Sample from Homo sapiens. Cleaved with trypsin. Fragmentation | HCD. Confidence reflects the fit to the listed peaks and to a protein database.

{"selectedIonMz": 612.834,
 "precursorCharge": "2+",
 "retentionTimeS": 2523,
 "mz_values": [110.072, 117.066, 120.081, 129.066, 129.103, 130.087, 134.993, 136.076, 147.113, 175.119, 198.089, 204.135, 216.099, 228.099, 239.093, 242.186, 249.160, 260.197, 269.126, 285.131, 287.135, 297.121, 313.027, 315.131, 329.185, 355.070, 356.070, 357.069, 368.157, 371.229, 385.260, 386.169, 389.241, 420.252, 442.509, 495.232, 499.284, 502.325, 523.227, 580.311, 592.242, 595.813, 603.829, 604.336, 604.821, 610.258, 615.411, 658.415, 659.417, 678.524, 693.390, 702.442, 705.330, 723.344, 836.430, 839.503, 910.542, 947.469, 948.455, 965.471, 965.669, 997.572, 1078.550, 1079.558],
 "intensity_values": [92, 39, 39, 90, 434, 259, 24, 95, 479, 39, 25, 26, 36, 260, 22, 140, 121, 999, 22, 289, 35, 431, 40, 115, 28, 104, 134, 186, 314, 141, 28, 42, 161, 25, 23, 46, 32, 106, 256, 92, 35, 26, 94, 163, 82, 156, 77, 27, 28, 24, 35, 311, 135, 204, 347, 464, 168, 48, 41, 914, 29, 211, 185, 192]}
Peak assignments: {"147.113": "y1", "260.197": "y2", "389.241": "y3", "502.325": "y4", "615.411": "y5", "702.442": "y6", "839.503": "y7", "420.252": "y7++", "910.542": "y8", "997.572": "y9", "499.284": "y9++", "228.099": "b2", "315.131": "b3", "386.169": "b4", "523.227": "b5", "610.258": "b6", "723.344": "b7", "836.430": "b8", "965.471": "b9", "1078.550": "b10", "129.103": "y1-H2O", "130.087": "y1-NH3", "242.186": "y2-H2O", "371.229": "y3-H2O", "297.121": "b3-H2O", "368.157": "b4-H2O", "705.330": "b7-H2O", "947.469": "b9-H2O", "287.135": "a3", "495.232": "a5", "603.829": "precursor-H2O++", "198.089": "internal QS-H2O", "216.099": "internal QS", "110.072": "imm. H", "1079.558": "b10 M+1"}
Likeliest peptide: [+42.0106]-GQSAHSLLEIK
Conf.: 0.99
PTMs: acetylation on the N-terminus
Theoretical neutral mass: 1223.6510 Da
Explained intensity: 80%
Cleavages seen: 9 of 10